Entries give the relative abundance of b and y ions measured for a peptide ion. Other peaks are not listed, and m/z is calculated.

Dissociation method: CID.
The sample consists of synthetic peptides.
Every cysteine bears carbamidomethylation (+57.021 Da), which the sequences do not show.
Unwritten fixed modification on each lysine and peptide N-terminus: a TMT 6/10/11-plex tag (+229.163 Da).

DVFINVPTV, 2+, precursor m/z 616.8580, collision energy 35
219.134 20 y2
316.187 619 y3
415.255 20 y4
529.298 30 y5
704.418 50 b4
818.461 50 b5
917.529 999 b6

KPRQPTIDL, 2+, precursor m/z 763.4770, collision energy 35
484.824 40 b4²⁺
558.313 20 y5
583.874 70 b6²⁺
587.428 170 b1
640.416 110 b7²⁺
684.481 40 b2
686.372 20 y6
697.930 999 b8²⁺
840.582 20 b3
939.526 180 y8
968.641 20 b4

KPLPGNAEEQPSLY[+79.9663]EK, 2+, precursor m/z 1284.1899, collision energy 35
376.276 70 y1
505.318 70 y2
587.428 999 b1
633.385 10 b8²⁺
684.481 50 b2
697.906 20 b9²⁺
716.334 10 y9²⁺
748.348 130 y3
751.852 20 y10²⁺
761.935 30 b10²⁺
797.565 539 b3
837.385 50 y12²⁺
861.432 90 y4
885.911 50 y13²⁺
894.618 20 b4
910.520 30 b13²⁺
942.453 40 y14²⁺
948.464 160 y5
951.639 120 b5
990.979 80 y15²⁺
1032.034 50 b14²⁺
1045.517 949 y6
1065.682 190 b6
1096.556 50 b15²⁺
1136.719 160 b7
1173.575 50 y7
1265.762 350 b8
1394.804 470 b9
1431.661 10 y9
1502.698 70 y10
1522.863 849 b10
1616.741 70 y11
1673.762 110 y12
1706.948 50 b12
1770.815 470 y13
1820.032 90 b13
1883.899 220 y14
1980.952 649 y15

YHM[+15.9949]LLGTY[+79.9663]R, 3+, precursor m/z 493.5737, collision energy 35
265.650 60 b2²⁺
339.168 589 b3²⁺
345.155 20 y5²⁺
393.234 30 b1
395.710 999 b4²⁺
418.149 20 y2
452.252 460 b5²⁺
475.214 120 y7²⁺
480.762 40 b6²⁺
519.196 60 y3
530.292 210 b2
531.286 60 b7²⁺
576.218 679 y4
652.801 10 b8²⁺
677.328 30 b3
689.302 340 y5
790.412 20 b4
802.386 80 y6